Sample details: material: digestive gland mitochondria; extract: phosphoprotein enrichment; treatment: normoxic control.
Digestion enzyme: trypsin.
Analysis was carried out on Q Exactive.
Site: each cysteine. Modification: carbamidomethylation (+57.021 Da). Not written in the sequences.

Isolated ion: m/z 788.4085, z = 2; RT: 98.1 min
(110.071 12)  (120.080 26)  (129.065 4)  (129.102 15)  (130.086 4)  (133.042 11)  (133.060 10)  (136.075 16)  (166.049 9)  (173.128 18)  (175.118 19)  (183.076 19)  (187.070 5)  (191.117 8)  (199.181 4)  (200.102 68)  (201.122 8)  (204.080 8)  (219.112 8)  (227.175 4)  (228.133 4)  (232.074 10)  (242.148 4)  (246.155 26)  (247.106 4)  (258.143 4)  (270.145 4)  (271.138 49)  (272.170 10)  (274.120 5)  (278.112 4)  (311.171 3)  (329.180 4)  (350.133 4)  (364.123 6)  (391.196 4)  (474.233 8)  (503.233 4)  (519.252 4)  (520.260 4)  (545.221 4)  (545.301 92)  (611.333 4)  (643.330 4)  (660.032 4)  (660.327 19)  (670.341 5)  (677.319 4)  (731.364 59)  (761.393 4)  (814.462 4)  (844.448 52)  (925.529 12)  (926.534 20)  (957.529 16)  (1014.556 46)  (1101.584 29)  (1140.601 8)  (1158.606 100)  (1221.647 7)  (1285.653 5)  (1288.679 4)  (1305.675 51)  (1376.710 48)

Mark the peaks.
1158.606 [y12]; 545.301 [y5]; 200.102 [b2]; 731.364 [y7]; 844.448 [y8]; 1305.675 [y13]; 271.138 [b3]; 1376.710 [y14]; 1014.556 [y10]; 1101.584 [y11]; 120.080 [immonium F]; 246.155 [y2]; 183.076 [b2-NH3]; 175.118 [y1]; 660.327 [y6]; 957.529 [y9]; 1140.601 [y12-H2O]; 191.117 [int AF-CO]; 219.112 [int AF]; 187.070 [int AD]; 199.181 [int LI-CO]; 258.143 [int SGL]; 227.175 [int LI]

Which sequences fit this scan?
AQAFGSGLIADGLEAR (confidence 99%)